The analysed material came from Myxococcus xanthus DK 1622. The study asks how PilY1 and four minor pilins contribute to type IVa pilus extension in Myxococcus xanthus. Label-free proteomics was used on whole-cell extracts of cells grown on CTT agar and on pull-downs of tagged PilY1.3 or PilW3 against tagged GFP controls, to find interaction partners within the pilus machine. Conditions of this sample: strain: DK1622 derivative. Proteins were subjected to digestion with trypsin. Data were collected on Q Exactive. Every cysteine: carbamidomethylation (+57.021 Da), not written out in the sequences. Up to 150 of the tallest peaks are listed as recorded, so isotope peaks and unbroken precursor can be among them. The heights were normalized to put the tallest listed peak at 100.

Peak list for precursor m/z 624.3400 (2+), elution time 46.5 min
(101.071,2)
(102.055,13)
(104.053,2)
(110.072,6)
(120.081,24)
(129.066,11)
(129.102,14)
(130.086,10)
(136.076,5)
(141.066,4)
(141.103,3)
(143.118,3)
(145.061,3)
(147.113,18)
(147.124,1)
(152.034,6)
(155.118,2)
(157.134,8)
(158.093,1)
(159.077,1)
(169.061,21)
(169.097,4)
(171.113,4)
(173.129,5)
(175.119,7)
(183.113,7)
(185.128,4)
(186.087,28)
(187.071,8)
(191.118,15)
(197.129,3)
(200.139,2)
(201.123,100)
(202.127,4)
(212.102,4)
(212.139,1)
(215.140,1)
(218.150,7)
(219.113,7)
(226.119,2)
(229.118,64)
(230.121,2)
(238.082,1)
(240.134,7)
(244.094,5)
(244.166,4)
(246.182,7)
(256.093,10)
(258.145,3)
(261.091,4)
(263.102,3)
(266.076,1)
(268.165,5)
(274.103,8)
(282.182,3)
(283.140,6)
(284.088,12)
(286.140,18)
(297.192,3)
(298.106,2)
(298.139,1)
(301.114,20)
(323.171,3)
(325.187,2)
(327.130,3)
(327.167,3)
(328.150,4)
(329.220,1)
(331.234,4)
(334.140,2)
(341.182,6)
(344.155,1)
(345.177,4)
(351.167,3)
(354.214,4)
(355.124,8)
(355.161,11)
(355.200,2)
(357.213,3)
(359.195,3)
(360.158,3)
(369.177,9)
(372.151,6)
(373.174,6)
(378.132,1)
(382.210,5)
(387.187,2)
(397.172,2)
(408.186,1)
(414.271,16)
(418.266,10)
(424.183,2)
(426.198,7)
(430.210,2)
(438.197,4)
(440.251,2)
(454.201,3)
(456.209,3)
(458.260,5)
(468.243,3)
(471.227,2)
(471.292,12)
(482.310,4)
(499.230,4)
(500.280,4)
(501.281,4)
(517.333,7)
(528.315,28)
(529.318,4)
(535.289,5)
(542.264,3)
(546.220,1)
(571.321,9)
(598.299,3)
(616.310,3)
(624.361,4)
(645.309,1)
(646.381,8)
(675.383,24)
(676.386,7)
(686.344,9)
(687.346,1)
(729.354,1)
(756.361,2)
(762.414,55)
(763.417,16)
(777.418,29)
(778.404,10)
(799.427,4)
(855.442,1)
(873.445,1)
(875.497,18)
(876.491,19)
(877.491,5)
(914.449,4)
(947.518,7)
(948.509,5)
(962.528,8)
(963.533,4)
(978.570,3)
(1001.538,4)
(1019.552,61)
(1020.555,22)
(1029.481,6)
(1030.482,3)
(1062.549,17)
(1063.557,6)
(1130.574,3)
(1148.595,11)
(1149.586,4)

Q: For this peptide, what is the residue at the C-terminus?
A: Residue: lysine (K).

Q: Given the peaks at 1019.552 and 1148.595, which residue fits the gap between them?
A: That is a gap of 129.043, so it matches glutamate (E) (residue mass 129.043).

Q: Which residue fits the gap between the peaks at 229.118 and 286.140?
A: Subtraction gives 57.022, which matches the residue mass of glycine (G) (57.021).

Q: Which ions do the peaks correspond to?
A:
y(1)+ +K	147.113
y(2)+ +V	246.182
y(4)+ +PA	414.271
y(5)+ +G	471.292
y(6)+ +G	528.315
y(7)+ +F	675.383
y(8)+ +S	762.414
y(9)+ +L	875.497
y(10)+ +S	962.528
y(11)+ +G	1019.552
y(12)+ +E	1148.595
b(2)+ +VE	229.118
b(3)+ +G	286.140
b(4)+ +S	373.174
y(1)-H2O+	129.102
y(1)-NH3+	130.086
y(11)-H2O+	1001.538
y(12)-H2O+	1130.574
b(4)-H2O+	355.161
b(5)-H2O+	468.243
a(2)+	201.123
a(3)+	258.145
a(4)+	345.177
int PA-CO	141.103
int AV-CO	143.118
int GS	145.061
int EG-CO	159.077
int EG-H2O	169.061
int PA	169.097
int AV	171.113
int EG	187.071
int GGP	212.102
int GPA	226.119
int EGS-H2O	256.093
int PAV	268.165
int EGS	274.103
int GGPA	283.140
int GPAV	325.187
int EGSL	387.187
imm. E	102.055
imm. F	120.081
a(2)+ 13C	202.127
b(2)+ 13C	230.121
y(6)+ 13C	529.318
y(7)+ 13C	676.386
y(8)+ 13C	763.417
y(10)+ 13C	963.533
y(11)+ 13C	1020.555

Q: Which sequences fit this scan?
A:
1) VEGSLSFGGPAVK (prob. 0.90)
Probable co-eluting peptide: GQDAVMEVSLAK/2 at m/z 624.32, with b(2)+ 186.087, y(2)+ 218.150, b(3)+ 301.114, y(3)+ 331.234, b(4)+ 372.151, y(4)+ 418.266, y(5)+ 517.333, y(6)+ 646.381, y(7)+ 777.418, y(8)+ 876.491, y(9)+ 947.518, b(10)+ 1030.482, y(10)+ 1062.549